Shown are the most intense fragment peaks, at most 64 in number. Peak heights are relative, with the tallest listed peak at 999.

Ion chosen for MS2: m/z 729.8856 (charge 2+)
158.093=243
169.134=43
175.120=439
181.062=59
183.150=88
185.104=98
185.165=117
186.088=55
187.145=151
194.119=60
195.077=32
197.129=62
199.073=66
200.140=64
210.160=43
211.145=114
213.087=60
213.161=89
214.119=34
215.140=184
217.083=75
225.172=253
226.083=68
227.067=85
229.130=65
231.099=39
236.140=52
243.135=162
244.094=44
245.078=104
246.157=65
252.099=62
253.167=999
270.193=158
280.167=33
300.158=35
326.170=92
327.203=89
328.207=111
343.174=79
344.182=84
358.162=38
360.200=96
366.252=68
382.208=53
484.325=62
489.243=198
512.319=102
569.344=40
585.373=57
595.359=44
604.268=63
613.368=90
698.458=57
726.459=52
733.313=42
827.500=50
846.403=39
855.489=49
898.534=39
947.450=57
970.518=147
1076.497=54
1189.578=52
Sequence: LRIETLEDENAR
Estimated confidence: confident
Mods: none
Formula: C60H103N19O23
Monoisotopic mass: 1457.7474 Da
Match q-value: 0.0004
Taxon: Mytilus galloprovincialis
Neutral mass: 1457.757 Da
Order taken from the database: L1-R2
Fragment annotation:
ion	m/z
y1-NH3	158.093
y1	175.120
internal-NA	186.088
internal-TL-CO	187.145
internal-TL-H2O	197.129
internal-ET-H2O	213.087
internal-TL	215.140
internal-ED-CO	217.083
internal-EN-H2O	226.083
internal-ED-H2O	227.067
y2-NH3	229.130
internal-ET	231.099
internal-IE	243.135
internal-EN	244.094
internal-ED	245.078
y2	246.157
b2-NH3	253.167
b2	270.193
internal-IET-H2O	326.170
y3-NH3	343.174
internal-IET	344.182
internal-LED	358.162
y3	360.200
b3-NH3	366.252
a4	484.325
y4	489.243
b4	512.319
a5	585.373
b5-H2O	595.359
y5	604.268
b5	613.368
a6	698.458
b6	726.459
y6	733.313
a7	827.500
y7	846.403
b7	855.489
y8	947.450
b8	970.518
y9	1076.497
y10	1189.578

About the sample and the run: The origin of the sample is Mytilus galloprovincialis. Marine mussels were exposed for 3 days to benzo[a]pyrene, fullerene (nC60) or mixtures of benzo[a]pyrene with 1 mg/L nC60, against a DMSO vehicle control, to study the interaction of the two contaminants. Label-free shotgun proteomics of digestive gland tissue (3 pooled mussels per replicate) was used alongside DNA damage biomarkers and chemical uptake measurements. Sample details: material: digestive gland. Proteins were cut into peptides with trypsin. The instrument used was LTQ Orbitrap Velos.